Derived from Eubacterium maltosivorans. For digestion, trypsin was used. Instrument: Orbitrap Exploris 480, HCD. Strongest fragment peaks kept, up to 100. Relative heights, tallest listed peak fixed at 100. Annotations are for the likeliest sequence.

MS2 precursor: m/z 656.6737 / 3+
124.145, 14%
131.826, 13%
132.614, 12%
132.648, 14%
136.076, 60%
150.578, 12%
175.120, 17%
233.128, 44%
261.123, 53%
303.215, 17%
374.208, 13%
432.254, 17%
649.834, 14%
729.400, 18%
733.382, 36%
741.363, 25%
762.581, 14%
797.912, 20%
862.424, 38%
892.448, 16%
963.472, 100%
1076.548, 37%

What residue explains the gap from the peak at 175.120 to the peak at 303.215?
A residue mass of 128.095, that of lysine (K), matches the observed gap of 128.095.

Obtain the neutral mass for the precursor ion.
Neutral mass = 3 × (m/z − 1.00728) = 1966.999 Da.

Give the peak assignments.
136.076 imm Y; 175.120 y1; 233.128 a2; 261.123 b2; 303.215 y2; 374.208 b3; 432.254 y3; 729.400 b7; 733.382 y6; 741.363 y13++; 797.912 y14++; 862.424 y7; 892.448 b8; 963.472 y8; 1076.548 y9

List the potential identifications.
PYLLNAGYITESDVEKR
Estimated confidence: 99%

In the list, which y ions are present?
y1, y2, y3, y6, y7, y8, y9, y13 and y14.

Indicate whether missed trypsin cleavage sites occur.
Yes, 1; the enzyme did not cut after K16.

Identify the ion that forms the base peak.
That peak, m/z 963.472, is y8: the last 8 residues (TESDVEKR), charge 1+.

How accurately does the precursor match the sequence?
Theoretical m/z 656.6739; mass error -0.4 ppm.